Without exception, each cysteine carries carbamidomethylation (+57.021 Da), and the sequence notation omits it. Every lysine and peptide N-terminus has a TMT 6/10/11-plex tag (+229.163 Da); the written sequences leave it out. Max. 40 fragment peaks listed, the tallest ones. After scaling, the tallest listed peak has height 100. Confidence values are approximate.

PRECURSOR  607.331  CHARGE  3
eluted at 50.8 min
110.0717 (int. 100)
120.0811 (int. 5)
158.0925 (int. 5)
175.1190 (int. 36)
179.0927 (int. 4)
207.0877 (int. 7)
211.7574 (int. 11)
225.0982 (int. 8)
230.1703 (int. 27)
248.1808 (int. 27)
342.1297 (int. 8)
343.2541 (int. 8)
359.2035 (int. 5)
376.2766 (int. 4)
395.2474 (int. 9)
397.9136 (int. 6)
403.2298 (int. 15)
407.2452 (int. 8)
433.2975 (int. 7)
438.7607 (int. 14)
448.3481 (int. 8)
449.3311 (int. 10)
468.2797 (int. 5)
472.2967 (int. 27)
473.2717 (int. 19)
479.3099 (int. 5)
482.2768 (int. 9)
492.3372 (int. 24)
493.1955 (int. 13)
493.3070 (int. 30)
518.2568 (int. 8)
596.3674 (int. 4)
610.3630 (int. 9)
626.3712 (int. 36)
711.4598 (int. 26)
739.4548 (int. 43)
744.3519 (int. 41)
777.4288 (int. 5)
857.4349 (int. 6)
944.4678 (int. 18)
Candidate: LEPGIHSIPEDLDR
Assignment confidence: confident, 99%
Next best: none found
Modified residues: only the fixed ones
Calculated monoisotopic mass: 1818.9679 Da
Bonds covered: 10 of 13
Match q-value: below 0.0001
Explained peaks: 175.12 [y1], 403.23 [y3], 518.26 [y4], 744.35 [y6], 857.43 [y7], 944.47 [y8], 343.25 [b1], 472.30 [b2], 626.37 [b4], 739.45 [b5], 438.76 [b6²⁺], 482.28 [b7²⁺], 158.09 [y1-NH3], 473.27 [b7-H2O²⁺], 711.46 [a5], 207.09 [int HS-H2O], 225.10 [int HS], 342.13 [int PED], 110.07 [imm H], 230.17 [cleaved tag]

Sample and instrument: Sample organism: Synechococcus elongatus PCC 7942 = FACHB-805. Experimental condition: strain: PCC 7942; method: TMT labelling, nanoLC-MS/MS Q Exactive HF-X, HCD DDA; mixed conditions: uninduced, 2 h induced, 4 h induced degron system (3 replicates each). The digesting enzyme was trypsin.